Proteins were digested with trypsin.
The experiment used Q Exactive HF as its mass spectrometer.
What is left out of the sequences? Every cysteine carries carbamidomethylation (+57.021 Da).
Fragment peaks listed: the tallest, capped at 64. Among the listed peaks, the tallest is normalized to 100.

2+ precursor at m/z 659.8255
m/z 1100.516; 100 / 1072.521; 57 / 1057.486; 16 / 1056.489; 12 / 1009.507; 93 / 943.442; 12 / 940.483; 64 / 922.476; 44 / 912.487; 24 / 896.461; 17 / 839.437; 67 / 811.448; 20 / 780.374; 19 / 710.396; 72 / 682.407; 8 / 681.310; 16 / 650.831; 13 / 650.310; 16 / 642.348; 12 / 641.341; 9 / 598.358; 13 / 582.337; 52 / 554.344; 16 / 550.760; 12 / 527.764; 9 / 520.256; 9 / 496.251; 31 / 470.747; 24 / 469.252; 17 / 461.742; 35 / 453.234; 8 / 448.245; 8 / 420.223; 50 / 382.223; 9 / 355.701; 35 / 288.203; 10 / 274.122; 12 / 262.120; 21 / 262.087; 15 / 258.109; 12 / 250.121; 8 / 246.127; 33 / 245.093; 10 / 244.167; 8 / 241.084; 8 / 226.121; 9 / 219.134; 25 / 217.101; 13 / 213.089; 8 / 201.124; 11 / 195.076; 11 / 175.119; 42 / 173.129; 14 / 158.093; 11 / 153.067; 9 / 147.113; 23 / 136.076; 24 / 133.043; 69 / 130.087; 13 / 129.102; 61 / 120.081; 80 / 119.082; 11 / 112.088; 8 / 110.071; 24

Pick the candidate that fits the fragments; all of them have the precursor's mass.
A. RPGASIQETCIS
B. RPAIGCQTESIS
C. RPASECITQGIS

RPGASIQETCIS (A).

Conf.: 99%
Peak assignments:
112.088: R-NH3 immonium
133.043: C(cam) immonium
201.124: y2-H2O
219.134: y2
226.121: int. PGA
355.701: b7++
382.223: b4
420.223: b8++
461.742: b9-H2O++
469.252: b5
470.747: b9++
550.760: b10++
554.344: a6
582.337: b6
710.396: b7
811.448: a8
839.437: b8
912.487: a9
922.476: b9-H2O
940.483: b9
1072.521: a10
1100.516: b10